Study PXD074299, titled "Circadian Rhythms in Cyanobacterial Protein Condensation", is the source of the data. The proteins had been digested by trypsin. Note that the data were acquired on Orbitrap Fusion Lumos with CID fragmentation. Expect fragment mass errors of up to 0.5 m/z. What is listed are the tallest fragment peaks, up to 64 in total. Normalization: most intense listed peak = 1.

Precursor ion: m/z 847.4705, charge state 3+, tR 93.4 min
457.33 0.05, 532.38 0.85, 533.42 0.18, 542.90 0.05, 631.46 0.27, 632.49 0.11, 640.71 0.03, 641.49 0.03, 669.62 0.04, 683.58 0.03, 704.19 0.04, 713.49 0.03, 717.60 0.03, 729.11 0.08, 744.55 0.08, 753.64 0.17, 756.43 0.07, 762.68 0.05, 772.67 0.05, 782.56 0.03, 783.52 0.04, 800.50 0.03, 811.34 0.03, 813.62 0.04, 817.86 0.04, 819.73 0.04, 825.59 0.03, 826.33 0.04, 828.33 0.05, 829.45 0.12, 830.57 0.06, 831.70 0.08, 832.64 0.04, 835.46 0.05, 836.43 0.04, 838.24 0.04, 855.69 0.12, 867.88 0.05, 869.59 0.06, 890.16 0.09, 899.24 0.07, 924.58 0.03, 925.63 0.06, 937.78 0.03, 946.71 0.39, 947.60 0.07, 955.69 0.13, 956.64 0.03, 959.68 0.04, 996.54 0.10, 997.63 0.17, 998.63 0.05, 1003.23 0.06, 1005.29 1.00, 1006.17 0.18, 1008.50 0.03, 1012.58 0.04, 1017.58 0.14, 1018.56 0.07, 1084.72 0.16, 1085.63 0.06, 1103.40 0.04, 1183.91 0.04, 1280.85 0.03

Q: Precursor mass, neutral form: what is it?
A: Take the m/z, subtract 1.00728, multiply what remains by 3, and you get 2539.390 Da.

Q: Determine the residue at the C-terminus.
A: It is arginine (R).

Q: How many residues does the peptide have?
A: 22 residues.

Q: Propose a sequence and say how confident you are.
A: [+229.1629]-LNPSDIQSPVGSVDASLVPFLR (confidence 99%)

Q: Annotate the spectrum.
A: b2 = 457.33, y4 = 532.38, y4 iso1 = 533.42, y5 = 631.46, y5 iso1 = 632.49, y14++ = 729.11, y6 = 744.55, b13-H2O++ = 753.64, b5 = 756.43, y15++ = 772.67, y7-H2O = 813.62, y7 = 831.70, y7 iso1 = 832.64, b15++ = 855.69, b6 = 869.59, b16-H2O++ = 890.16, b17-H2O++ = 946.71, b17++ = 955.69, b7 = 997.63, b7 iso1 = 998.63, b18++ = 1005.29, y9 = 1017.58, y9 iso1 = 1018.56, b8 = 1084.72, b8 iso1 = 1085.63, b10 = 1280.85

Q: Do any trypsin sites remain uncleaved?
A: It has none.

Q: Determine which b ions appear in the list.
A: b2, b5, b6, b7, b8, b10, b15, b17 and b18.

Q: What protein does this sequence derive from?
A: CheW protein (Synpcc7942_0857, Q31PY2), residues 118 to 139.